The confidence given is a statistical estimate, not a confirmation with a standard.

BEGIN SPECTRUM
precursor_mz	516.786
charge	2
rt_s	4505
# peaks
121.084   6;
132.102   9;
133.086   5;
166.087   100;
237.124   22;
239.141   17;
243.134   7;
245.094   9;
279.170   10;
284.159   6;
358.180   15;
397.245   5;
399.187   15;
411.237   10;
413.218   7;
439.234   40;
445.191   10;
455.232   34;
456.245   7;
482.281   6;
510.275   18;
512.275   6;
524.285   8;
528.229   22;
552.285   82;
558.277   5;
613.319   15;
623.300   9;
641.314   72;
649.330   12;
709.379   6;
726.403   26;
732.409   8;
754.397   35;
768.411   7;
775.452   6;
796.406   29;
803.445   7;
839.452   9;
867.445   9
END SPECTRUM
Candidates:
- LPVSDEILF | 99%
PTMs: none
Elemental formula: C49H77N9O15
Monoisotopic mass: 1031.5539 Da
Intensity explained: 45%
Measured neutral mass: 1031.557 Da
Assignments:
166.09: y1
279.17: y2
284.16: internal-PVS
397.25: b4
399.19: internal-PVSD
445.19: internal-SDEI
512.28: b5
528.23: internal-PVSDE
613.32: a6
623.30: b6-H2O
641.31: b6
726.40: a7
754.40: b7
Probably mixed in: M(+15.99)PLPPPFAF, charge 2, m/z 516.77; its peaks: y2 237.12, b2 245.09, b3 358.18, b4 455.23, b5 552.29, b7 796.41, b8 867.45

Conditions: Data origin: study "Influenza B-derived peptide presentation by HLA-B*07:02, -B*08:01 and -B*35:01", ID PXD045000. The sample originates from Homo sapiens. Experimental condition: strain: C1R.B*35:01; material: B-lymphoblastoid cells; genotype: transfected with HLA-B*35:01; treatment: uninfected; extract: HLA class I peptides immunopurified with W6/32 antibody; fraction: pool 6. Digestion: none; peptides measured without protease treatment. Data were collected on Q Exactive.